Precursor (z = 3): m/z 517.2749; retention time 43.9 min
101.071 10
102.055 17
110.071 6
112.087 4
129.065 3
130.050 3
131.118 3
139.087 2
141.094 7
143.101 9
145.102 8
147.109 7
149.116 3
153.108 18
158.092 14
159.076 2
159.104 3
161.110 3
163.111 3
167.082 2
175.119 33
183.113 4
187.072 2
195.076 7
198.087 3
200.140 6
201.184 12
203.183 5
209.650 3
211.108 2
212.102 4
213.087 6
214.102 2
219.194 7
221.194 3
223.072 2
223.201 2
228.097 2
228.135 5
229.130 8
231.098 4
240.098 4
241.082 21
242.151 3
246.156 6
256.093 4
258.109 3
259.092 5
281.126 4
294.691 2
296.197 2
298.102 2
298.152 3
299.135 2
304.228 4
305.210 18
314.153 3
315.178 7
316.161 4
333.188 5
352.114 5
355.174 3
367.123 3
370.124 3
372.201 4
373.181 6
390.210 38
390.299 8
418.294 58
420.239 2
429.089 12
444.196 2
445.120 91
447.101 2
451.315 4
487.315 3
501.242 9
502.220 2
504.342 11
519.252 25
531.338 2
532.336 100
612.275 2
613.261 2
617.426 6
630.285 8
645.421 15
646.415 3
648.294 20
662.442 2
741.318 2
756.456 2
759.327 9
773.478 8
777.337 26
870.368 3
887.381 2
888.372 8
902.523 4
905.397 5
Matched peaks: immonium Q 101.071; immonium E 102.055; immonium R-17 112.087; y1-17 158.092; int SA 159.076; y1 175.119; int EG 187.072; int NL-28 200.140; int NL 228.135; y2-17 229.130; int EE-28 231.098; int QE-18 240.098; int EE-18 241.082; int LQ 242.151; y2 246.156; int QE 258.109; int EE 259.092; cleaved tag 305.210; y3-18 315.178; y3-17 316.161; y3 333.188; y4-18 372.201; y4-17 373.181; y4 390.210; a1 390.299; b1 418.294; y8-18^2+ 444.196; y5-18 501.242; y5-17 502.220; a2 504.342; y5 519.252; b2 532.336; a3 617.426; y6-18 630.285; b3 645.421; b3 isotope 646.415; y6 648.294; b4-17 756.456; y7-18 759.327; b4 773.478; y7 777.337; y8-18 887.381; y8-17 888.372; b5 902.523; y8 905.397
Sequence: (itraq8)-LNLQEEEGSAR 99%
Chemical formula: C57[13C]7H108N19[15N]O24; Calculated monoisotopic mass: 1548.8051 Da; Mass error: -1.4 ppm; Intensity explained: 64%; Backbone bonds with an ion: 10 of 10; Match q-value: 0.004; Measured neutral mass: 1548.803 Da

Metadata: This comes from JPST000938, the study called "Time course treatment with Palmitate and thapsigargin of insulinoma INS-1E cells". The sample was obtained from Rattus rattus. Recorded for this sample: material: INS-1E insulinoma cells; strain: INS-1E. Cleavage enzyme: trypsin. How were the spectra acquired? On LTQ Orbitrap Velos, using HCD.